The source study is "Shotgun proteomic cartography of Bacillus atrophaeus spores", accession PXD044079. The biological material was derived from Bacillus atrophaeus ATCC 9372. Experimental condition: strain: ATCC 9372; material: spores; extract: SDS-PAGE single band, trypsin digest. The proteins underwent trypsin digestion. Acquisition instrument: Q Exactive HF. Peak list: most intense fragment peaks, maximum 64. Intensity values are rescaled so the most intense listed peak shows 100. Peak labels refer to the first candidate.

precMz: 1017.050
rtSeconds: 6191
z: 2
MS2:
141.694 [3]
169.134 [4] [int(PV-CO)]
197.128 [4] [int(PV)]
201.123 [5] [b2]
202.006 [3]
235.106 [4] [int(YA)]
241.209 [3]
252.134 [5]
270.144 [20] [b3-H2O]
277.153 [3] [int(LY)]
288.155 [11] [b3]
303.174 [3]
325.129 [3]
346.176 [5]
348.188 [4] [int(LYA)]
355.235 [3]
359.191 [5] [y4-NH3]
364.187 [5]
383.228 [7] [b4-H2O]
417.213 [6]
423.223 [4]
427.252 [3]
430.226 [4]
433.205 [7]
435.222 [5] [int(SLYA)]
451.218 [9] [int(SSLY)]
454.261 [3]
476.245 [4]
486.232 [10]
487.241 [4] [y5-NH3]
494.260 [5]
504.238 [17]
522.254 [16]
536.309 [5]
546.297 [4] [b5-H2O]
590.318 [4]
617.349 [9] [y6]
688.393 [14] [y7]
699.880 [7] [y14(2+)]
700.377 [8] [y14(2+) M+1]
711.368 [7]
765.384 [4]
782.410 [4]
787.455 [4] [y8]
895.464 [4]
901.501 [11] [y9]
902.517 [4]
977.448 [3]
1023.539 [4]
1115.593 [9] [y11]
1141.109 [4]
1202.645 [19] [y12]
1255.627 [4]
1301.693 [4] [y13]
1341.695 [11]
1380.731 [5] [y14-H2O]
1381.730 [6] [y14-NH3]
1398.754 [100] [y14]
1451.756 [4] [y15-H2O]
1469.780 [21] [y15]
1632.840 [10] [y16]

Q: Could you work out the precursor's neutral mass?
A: Multiplying (m/z − 1.00728) by 2 gives a neutral mass of 2032.085 Da.

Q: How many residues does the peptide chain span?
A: 20 amino acid residues.

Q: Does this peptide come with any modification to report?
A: No modification to report.

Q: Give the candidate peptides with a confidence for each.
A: ISSLYAPVSVDNVALQTGAK [firm]

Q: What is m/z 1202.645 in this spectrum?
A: The peak at m/z 1202.645 belongs to y12, i.e. the last 12 residues (SVDNVALQTGAK), charge 1+.